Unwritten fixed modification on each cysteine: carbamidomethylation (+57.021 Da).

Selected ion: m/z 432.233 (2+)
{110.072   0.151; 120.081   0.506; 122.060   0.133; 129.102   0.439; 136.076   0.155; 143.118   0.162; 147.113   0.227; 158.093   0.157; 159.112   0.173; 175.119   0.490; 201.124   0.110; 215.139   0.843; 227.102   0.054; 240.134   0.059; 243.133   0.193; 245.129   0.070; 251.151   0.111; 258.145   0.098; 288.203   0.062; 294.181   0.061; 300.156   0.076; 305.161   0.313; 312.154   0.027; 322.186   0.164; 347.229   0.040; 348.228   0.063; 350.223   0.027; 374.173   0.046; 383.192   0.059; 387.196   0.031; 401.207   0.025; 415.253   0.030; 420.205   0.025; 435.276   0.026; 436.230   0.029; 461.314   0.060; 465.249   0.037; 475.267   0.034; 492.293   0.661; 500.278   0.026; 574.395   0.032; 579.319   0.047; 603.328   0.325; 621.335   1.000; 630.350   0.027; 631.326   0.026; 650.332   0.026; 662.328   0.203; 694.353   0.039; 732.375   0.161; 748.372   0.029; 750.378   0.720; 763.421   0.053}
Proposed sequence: LEEGLFR (high)
Elemental formula: C39H62N10O12 | Bond coverage: 6 of 6 | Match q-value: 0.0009 | Order not shown by the fragments: none
Interpreted peaks: 621.335: y5 | 215.139: a2 | 750.378: y6 | 492.293: y4 | 120.081: imm. F | 175.119: y1 | 603.328: y5-18 | 305.161: y2-17 | 243.133: b2 | 322.186: y2 | 158.093: y1-17 | 300.156: EGL internal | 475.267: y4-17 | 435.276: y3

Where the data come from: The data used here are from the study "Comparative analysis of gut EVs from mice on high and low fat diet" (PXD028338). The sample was prepared from Mus musculus. Experimental condition: material: small intestine-derived extracellular vesicles; treatment: high-fat diet; extract: ultracentrifugation and sucrose cushion EV pellet. Cleaved with trypsin. Data acquired on Q Exactive HF.